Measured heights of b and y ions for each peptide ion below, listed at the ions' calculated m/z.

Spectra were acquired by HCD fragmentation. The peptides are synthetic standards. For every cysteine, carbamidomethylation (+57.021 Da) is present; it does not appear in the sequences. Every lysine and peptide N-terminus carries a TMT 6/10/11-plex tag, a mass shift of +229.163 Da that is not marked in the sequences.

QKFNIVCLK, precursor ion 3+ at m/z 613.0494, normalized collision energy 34
325.199	4	y3^2
358.247	15	b2^2
374.733	2	y4^2
376.276	33	y1
431.781	17	b3^2
488.297	8	y6^2
488.803	100	b4^2
489.360	16	y2
545.345	95	b5^2
594.879	84	b6^2
649.390	71	y3
674.894	24	b7^2
715.487	1	b2
731.436	8	b8^2
740.460	15	y8^2
748.459	39	y4
861.543	7	y5
862.555	4	b3
975.586	5	y6
976.598	6	b4
1089.682	4	b5
1122.654	3	y7
1188.750	3	b6

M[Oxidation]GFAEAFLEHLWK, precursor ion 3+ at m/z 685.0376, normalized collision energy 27
376.276	28	y1
377.206	4	b1
406.753	46	y4^2
471.274	11	y5^2
527.816	9	y6^2
562.355	100	y2
601.350	11	y7^2
636.869	6	y8^2
652.333	3	b4
675.439	58	y3
689.837	90	b10^2
746.379	84	b11^2
781.375	9	b5
812.498	19	y4
838.954	5	y12^2
839.418	12	b12^2
852.412	10	b6
941.541	9	y5
999.481	11	b7
1112.565	7	b8
1241.607	16	b9

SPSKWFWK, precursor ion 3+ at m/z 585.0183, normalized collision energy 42
317.202	100	b1
376.276	96	y1
429.776	26	b4^2
501.287	12	b3
522.816	26	b5^2
562.355	75	y2
596.350	20	b6^2
626.884	6	y5^2
670.400	5	y6^2
689.390	5	b7^2
709.423	52	y3
718.926	39	y7^2
895.503	25	y4
1044.624	3	b5
1191.693	2	b6

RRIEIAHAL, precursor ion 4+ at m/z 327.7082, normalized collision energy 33
132.102	23	y1
181.462	3	b2^3
203.139	7	y2
262.171	32	b4^3
271.690	6	b2^2
299.866	8	b5^3
323.545	10	b6^3
328.232	4	b3^2
369.231	2	b7^3
386.271	1	b1
392.753	100	b4^2
411.235	2	y4
449.295	50	b5^2
484.814	63	b6^2
553.343	4	b7^2
897.583	2	b5

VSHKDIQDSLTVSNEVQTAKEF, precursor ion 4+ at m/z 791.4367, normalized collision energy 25
166.086	2	y1
412.739	4	y5^2
476.769	11	y6^2
526.303	3	y7^2
561.654	5	b11^3
594.677	2	b12^3
623.688	7	b13^3
633.882	3	b7^2
652.387	23	y3
661.702	8	b14^3
691.396	4	b8^2
704.716	100	b15^3
723.424	24	y4
734.912	3	b9^2
737.739	26	b16^3
780.425	24	b17^3
814.108	15	b18^3
824.472	29	y5
841.978	12	b11^2
891.512	20	b12^2
935.028	13	b13^2
952.530	27	y6
956.873	5	b20^3
992.049	8	b14^2
1051.599	7	y7
1056.571	27	b15^2
1106.105	20	b16^2
1170.134	2	b17^2

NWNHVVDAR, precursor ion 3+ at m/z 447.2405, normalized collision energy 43
175.119	20	y1
246.156	100	y2
344.213	35	b1
361.183	5	y3
391.201	3	b4^2
460.251	9	y4
530.292	13	b2
559.320	7	y5
644.335	21	b3
696.379	1	y6

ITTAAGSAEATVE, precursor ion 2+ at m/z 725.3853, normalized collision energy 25
148.060	20	y1
247.129	93	y2
343.254	7	b1
348.177	33	y3
419.214	20	y4
545.350	7	b3
616.387	47	b4
687.424	67	b5
744.445	40	b6
831.477	73	b7
902.514	100	b8
1031.557	53	b9
1102.594	60	b10
1203.642	47	b11

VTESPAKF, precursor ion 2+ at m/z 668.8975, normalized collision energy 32
166.086	6	y1
329.239	48	b1
430.286	16	b2
523.344	15	y2
559.329	46	b3
586.358	50	b7^2
594.381	6	y3
646.361	56	b4
691.434	71	y4
778.466	59	y5
814.451	11	b6
907.509	27	y6
1008.556	100	y7

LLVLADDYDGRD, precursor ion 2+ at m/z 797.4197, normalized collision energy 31
343.254	58	b1
347.167	100	y3
456.338	46	b2
462.194	4	y4
555.407	43	b3
625.258	51	y5
668.491	29	b4
730.901	17	b11^2
739.528	10	b5
740.285	34	y6
854.555	31	b6
855.312	7	y7
926.349	14	y8
969.582	42	b7
1039.433	18	y9
1132.645	5	b8
1138.501	20	y10
1247.672	28	b9
1251.585	19	y11

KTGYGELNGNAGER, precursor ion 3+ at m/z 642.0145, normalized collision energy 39
175.119	100	y1
294.218	17	b1^2
304.162	5	y2
344.742	12	b2^2
361.183	11	y3
373.252	31	b3^2
432.220	14	y4
454.784	19	b4^2
483.295	21	b5^2
546.263	6	y5
547.816	74	b6^2
603.284	19	y6
661.379	18	b8^2
688.476	2	b2
689.890	12	b9^2
717.327	22	y7
745.497	3	b3
746.912	10	b10^2
782.430	4	b11^2
810.941	2	b12^2
830.411	15	y8
875.462	12	b13^2
908.561	1	b4
959.454	3	y9
965.582	2	b5
1016.476	9	y10
1094.625	3	b6
1179.539	2	y11
1236.560	4	y12
1337.608	4	y13

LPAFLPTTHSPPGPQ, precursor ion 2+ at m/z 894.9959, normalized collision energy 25
147.076	1	y1
244.129	3	y2
301.151	1	y3
343.254	33	b1
398.203	10	y4
495.256	100	y5
511.344	2	b3
582.288	15	y6
604.355	1	b9^2
647.871	6	b10^2
658.413	5	b4
696.398	8	b11^2
719.347	3	y7
723.872	3	y14^2
771.497	16	b5
773.435	15	b13^2
820.395	1	y8
821.961	3	b14^2
969.597	2	b7
1018.495	7	y10
1070.645	3	b8
1131.579	1	y11
1207.704	13	b9
1294.736	42	b10
1391.788	1	b11
1446.738	15	y14

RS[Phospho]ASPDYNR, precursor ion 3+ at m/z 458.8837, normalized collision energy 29
175.119	17	y1
193.639	10	b1^2
277.138	46	b2^2
312.657	8	b3^2
332.656	21	y5^2
356.173	67	b4^2
452.225	46	y3
462.213	29	b6^2
543.745	5	b7^2
567.252	9	y4
600.766	9	b8^2
664.305	100	y5
751.337	11	y6
822.374	15	y7

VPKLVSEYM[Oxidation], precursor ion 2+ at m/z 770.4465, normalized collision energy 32
166.053	12	y1
329.117	14	y2
329.239	87	b1
448.820	16	b4^2
458.159	1	y3
498.355	46	b5^2
541.871	19	b6^2
545.191	3	y4
606.392	100	b7^2
687.924	79	b8^2
783.549	4	b3
896.633	7	b4
995.702	10	b5
1082.734	4	b6
1211.654	51	y8
1374.840	3	b8

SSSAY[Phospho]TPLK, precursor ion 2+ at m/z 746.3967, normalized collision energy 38
317.202	36	b1
376.276	100	y1
404.234	26	b2
489.360	6	y2
491.266	26	b3
562.303	26	b4
586.413	91	y3
687.460	24	y4
805.333	22	b5
906.381	22	b6
930.490	7	y5
1001.527	6	y6
1003.434	2	b7
1088.559	12	y7
1116.518	13	b8
1175.591	7	y8